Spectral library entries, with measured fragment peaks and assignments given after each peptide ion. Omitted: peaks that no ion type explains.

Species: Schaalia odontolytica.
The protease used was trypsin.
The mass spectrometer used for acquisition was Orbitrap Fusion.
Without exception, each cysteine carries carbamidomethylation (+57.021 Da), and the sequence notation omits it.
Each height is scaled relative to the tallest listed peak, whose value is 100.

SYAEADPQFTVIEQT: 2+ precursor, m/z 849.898
x 120.080; rel_int 38; ann imm(F) | x 223.107; rel_int 100; ann a2 | x 230.113; rel_int 85; ann y2-18 | x 231.097; rel_int 89; ann y2-17 | x 248.123; rel_int 75; ann y2 | x 251.102; rel_int 100; ann b2 | x 272.123; rel_int 30; ann internal-AEA | x 322.139; rel_int 91; ann b3 | x 341.144; rel_int 83; ann internal-DPQ | x 359.156; rel_int 35; ann y3-18 |
x 371.190; rel_int 33; ann internal-IEQ | x 373.187; rel_int 46; ann internal-PQF | x 387.152; rel_int 52; ann internal-AEAD | x 451.182; rel_int 45; ann b4 | x 474.235; rel_int 34; ann internal-PQFT | x 573.305; rel_int 66; ann internal-PQFTV | x 862.357; rel_int 30; ann b8 | x 1009.428; rel_int 63; ann b9 | x 1062.547; rel_int 55; ann y9 | x 1191.525; rel_int 40; ann b11-18
P(correct): 0.99

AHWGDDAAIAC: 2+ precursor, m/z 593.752
x 133.043; rel_int 5; ann imm(C(cam)) | x 179.048; rel_int 41; ann y1 | x 209.104; rel_int 4; ann b2 | x 250.085; rel_int 35; ann y2 | x 395.182; rel_int 6; ann b3 | x 682.259; rel_int 5; ann b6 | x 725.302; rel_int 4; ann a7 | x 753.295; rel_int 29; ann b7 | x 806.324; rel_int 5; ann b8-18 | x 824.331; rel_int 100; ann b8 |
x 909.414; rel_int 11; ann a9 | x 937.415; rel_int 36; ann b9 | x 1008.448; rel_int 8; ann b10
P(correct): 0.99

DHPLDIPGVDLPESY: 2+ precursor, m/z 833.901
x 182.081; rel_int 7; ann y1 | x 199.108; rel_int 11; ann internal-PE-28 | x 227.102; rel_int 34; ann internal-PE | x 253.093; rel_int 11; ann b2 | x 269.112; rel_int 12; ann y2 | x 296.124; rel_int 4; ann internal-PES-18 | x 314.134; rel_int 23; ann internal-PES | x 326.169; rel_int 6; ann internal-PLD | x 340.185; rel_int 2; ann internal-LPE | x 369.176; rel_int 13; ann internal-PGVD |
x 380.146; rel_int 3; ann y3-18 | x 439.254; rel_int 9; ann internal-PLDI | x 463.232; rel_int 7; ann b4 | x 477.197; rel_int 14; ann y4-18 | x 482.262; rel_int 9; ann internal-PGVDL | x 495.208; rel_int 70; ann y4 | x 560.247; rel_int 4; ann b5-18 | x 578.257; rel_int 36; ann b5 | x 608.292; rel_int 6; ann y5 | x 663.347; rel_int 14; ann a6 |
x 673.329; rel_int 8; ann b6-18 | x 691.341; rel_int 94; ann b6 | x 699.847; rel_int 4; ann b13^2+ | x 788.388; rel_int 3; ann b7 | x 845.416; rel_int 6; ann b8 | x 944.482; rel_int 20; ann b9 | x 976.456; rel_int 20; ann y9 | x 1059.509; rel_int 71; ann b10 | x 1144.603; rel_int 10; ann a11 | x 1154.580; rel_int 5; ann b11-18 |
x 1172.593; rel_int 100; ann b11 | x 1398.685; rel_int 4; ann b13
P(correct): 0.99

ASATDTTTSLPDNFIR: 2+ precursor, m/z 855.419
x 120.080; rel_int 6; ann imm(F) | x 175.119; rel_int 7; ann y1 | x 212.103; rel_int 10; ann b3-18 | x 549.315; rel_int 15; ann y4 | x 761.394; rel_int 100; ann y6 | x 874.479; rel_int 27; ann y7 | x 961.507; rel_int 42; ann y8 | x 1062.555; rel_int 53; ann y9 | x 1163.592; rel_int 52; ann y10 | x 1264.651; rel_int 23; ann y11 |
x 1379.675; rel_int 20; ann y12
P(correct): 0.99

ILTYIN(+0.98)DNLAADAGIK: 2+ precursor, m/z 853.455
x 136.075; rel_int 5; ann imm(Y) | x 199.180; rel_int 12; ann a2 | x 227.175; rel_int 14; ann b2 | x 237.123; rel_int 8; ann internal-TY-28 | x 247.108; rel_int 2; ann internal-TY-18 | x 249.159; rel_int 6; ann internal-YI-28 | x 265.117; rel_int 10; ann internal-TY | x 277.153; rel_int 3; ann internal-YI | x 310.212; rel_int 9; ann b3-18 | x 317.217; rel_int 2; ann y3 |
x 328.224; rel_int 9; ann b3 | x 360.191; rel_int 3; ann internal-LTY-18 | x 378.200; rel_int 6; ann internal-LTY | x 388.255; rel_int 7; ann y4 | x 463.290; rel_int 4; ann a4 | x 473.277; rel_int 9; ann b4-18 | x 491.288; rel_int 8; ann b4 | x 503.279; rel_int 2; ann y5 | x 574.321; rel_int 4; ann y6 | x 645.353; rel_int 8; ann y7 |
x 758.438; rel_int 3; ann y8 | x 872.481; rel_int 12; ann y9 | x 987.500; rel_int 10; ann y10 | x 1102.535; rel_int 100; ann y11 | x 1215.619; rel_int 64; ann y12 | x 1378.676; rel_int 13; ann y13 | x 1479.743; rel_int 20; ann y14
P(correct): 0.95